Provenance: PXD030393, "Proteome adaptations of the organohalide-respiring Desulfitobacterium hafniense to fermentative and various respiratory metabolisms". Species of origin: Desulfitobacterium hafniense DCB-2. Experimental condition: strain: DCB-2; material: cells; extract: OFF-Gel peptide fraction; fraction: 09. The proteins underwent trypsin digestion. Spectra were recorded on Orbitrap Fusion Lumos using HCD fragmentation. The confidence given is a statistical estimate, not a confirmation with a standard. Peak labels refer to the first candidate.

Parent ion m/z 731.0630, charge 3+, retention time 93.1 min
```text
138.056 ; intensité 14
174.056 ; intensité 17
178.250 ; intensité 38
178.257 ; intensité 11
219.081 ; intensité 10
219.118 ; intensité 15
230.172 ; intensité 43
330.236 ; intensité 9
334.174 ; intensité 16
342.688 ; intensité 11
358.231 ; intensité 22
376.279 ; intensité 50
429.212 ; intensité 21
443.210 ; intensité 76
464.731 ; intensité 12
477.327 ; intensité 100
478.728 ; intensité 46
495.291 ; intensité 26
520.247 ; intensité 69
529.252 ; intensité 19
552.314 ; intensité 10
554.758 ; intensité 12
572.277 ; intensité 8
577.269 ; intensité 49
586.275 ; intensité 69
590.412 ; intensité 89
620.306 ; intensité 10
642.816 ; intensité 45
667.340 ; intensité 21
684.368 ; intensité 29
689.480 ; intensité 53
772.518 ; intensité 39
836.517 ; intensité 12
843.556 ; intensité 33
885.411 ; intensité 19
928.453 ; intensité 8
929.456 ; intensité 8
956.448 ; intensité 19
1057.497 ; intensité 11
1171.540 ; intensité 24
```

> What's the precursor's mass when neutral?
The value is 2190.167 Da, the product of (m/z − 1.00728) and 3.

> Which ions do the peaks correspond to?
219.081: AM(ox) internal; 230.172: tag ion; 330.236: a1; 334.174: b4(2+); 358.231: b1; 376.279: y1; 443.210: b5(2+); 477.327: y2; 478.728: b6(2+); 495.291: b2; 520.247: b7-H2O(2+); 529.252: b7(2+); 552.314: b3; 577.269: b8-H2O(2+); 586.275: b8(2+); 590.412: y3; 642.816: b9(2+); 667.340: b4; 689.480: y4; 772.518: y5-CH4SO; 836.517: y5; 843.556: y6-CH4SO; 885.411: b5; 928.453: a6; 929.456: a6+i; 956.448: b6; 1057.497: b7; 1171.540: b8

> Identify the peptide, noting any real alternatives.
(tmt)-QHGDW(diox)ATNLAM(ox)VLTK(tmt) (90%)

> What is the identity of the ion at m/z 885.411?
The ion at m/z 885.411 is b5, corresponding to the first 5 residues (QHGDW), charge 1+.

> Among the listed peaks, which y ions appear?
y1, y2, y3, y4 and y5.